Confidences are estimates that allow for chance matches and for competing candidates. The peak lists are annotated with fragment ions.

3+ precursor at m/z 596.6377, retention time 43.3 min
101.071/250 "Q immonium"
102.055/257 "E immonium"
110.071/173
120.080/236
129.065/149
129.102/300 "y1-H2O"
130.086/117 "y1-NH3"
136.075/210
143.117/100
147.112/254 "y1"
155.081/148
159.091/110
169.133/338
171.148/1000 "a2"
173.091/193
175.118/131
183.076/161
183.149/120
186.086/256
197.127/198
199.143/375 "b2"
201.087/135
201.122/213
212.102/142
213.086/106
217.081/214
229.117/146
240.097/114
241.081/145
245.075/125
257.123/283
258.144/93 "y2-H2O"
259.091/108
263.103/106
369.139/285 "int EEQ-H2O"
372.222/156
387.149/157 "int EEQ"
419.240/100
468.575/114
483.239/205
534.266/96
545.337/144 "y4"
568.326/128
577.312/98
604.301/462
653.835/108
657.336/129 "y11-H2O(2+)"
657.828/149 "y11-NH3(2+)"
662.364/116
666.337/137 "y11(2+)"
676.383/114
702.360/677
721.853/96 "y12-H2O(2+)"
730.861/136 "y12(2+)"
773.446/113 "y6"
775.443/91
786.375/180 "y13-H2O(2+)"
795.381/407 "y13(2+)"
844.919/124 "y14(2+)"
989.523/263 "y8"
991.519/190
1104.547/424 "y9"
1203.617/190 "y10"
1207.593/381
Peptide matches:
1. VVEEQVDSEIDRLEK	0.99
Intensity explained: 43% | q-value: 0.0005 | Protein match: Thioredoxin domain-containing protein 9 (LOC116304353, A0A6P8ISI7) | Protein positions: 17-31 | Observed mass: 1786.891 Da | Stretches of unproven order: S8-E9, I10-D11, R12-E14

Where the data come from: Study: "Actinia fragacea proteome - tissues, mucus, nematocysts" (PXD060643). The sample material stems from Actinia fragacea. Enzyme used for proteolysis: trypsin. Run on Q Exactive HF, fragmented with HCD.